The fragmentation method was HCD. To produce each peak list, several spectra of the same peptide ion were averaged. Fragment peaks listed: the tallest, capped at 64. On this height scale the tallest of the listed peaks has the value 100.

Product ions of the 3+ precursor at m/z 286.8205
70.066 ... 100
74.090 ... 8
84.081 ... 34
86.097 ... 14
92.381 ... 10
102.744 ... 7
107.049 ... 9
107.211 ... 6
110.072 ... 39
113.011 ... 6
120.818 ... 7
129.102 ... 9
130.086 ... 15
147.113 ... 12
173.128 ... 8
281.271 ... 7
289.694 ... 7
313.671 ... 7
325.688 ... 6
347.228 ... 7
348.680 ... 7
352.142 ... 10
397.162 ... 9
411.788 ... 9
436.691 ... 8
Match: HYNPSLK
Assignment confidence: highly likely, 90%
Chemical formula: C39H59N11O11
Theoretical neutral mass: 857.4396 Da
Matched intensity: 66%
Backbone bonds with an ion: 2 of 6
Residues the ladder does not order: H1-P4, S5-L6
Labelled peaks: 70.066 -> immonium P; 84.081 -> immonium K-NH3; 86.097 -> immonium L/I; 110.072 -> immonium H; 129.102 -> y1-H2O; 130.086 -> y1-NH3; 147.113 -> y1; 347.228 -> y3; 397.162 -> b3-H2O